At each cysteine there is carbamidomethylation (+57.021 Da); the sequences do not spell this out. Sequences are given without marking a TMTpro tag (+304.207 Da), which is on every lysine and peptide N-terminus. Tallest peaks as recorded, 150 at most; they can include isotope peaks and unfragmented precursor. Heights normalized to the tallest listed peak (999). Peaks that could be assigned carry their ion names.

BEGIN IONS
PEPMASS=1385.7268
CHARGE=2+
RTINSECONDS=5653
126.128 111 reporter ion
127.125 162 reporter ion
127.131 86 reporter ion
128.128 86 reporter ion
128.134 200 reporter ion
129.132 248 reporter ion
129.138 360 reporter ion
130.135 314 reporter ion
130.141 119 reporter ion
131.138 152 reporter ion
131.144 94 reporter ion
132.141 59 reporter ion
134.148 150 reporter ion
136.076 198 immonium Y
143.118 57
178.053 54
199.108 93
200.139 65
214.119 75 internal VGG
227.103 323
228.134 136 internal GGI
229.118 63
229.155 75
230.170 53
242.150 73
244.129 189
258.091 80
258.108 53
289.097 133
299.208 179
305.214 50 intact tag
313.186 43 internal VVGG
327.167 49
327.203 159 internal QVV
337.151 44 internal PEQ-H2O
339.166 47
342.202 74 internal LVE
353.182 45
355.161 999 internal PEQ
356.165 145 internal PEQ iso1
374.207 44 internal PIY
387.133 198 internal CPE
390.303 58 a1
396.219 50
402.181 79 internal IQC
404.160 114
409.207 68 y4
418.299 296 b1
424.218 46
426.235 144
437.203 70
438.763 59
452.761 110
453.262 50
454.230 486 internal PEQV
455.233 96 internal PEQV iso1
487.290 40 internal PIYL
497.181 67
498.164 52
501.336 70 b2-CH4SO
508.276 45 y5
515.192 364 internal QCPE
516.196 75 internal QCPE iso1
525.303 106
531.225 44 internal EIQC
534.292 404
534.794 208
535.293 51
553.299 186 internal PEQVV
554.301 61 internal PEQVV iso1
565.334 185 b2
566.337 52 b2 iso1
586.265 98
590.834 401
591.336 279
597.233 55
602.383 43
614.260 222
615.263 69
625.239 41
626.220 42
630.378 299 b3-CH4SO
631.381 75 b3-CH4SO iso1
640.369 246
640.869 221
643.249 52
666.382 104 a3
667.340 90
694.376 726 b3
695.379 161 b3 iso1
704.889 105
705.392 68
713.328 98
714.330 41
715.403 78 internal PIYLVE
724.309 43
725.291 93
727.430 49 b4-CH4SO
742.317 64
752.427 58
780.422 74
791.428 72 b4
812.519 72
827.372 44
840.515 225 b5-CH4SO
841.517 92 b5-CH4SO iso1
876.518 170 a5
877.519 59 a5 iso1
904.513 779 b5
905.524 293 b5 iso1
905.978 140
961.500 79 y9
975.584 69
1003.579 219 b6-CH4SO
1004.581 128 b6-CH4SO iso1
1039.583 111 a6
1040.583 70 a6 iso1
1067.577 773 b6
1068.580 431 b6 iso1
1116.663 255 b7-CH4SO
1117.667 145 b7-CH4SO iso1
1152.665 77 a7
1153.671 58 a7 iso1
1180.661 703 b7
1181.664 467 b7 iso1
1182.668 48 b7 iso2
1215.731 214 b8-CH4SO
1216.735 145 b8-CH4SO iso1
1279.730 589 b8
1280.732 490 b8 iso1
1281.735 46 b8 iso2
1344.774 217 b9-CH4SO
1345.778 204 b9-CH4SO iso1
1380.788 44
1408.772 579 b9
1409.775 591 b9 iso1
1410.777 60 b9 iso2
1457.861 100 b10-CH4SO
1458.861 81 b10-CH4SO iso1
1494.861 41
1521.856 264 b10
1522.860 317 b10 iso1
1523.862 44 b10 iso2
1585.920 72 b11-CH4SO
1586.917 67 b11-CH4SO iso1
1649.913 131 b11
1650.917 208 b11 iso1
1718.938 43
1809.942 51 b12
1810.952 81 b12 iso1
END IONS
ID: LM(ox)EPIYLVEIQCPEQVVGGIY
Reliability: confident, 99%
Chemical formula: C120[13C]7H201N25[15N]2O37S2; Calculated monoisotopic mass: 2769.4294 Da; Error: +3.5 ppm; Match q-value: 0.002; Taxon: Mus musculus; Measured neutral mass: 2769.439 Da; Residues whose order the peaks leave open: P13-V16, G18-Y21

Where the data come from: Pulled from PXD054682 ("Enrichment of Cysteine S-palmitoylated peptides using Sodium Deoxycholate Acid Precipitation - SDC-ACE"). Species listed for the study: Acyrthosiphon pisum and Mus musculus. Sample conditions: material: tissue membrane protein fraction (pooled TMT mix of six tissues); tmt channels: kidney, heart, brain, liver, brown adipose tissue, white adipose tissue (2 replicates each), tissue mixture; extract: SDC-ACE enriched de-palmitoylated peptides; method: TMTpro labelling, high pH RP fractionation, Orbitrap Exploris 480, HCD; fraction: high pH fraction 05. Proteins were proteolysed with trypsin. Peptides were fragmented with HCD.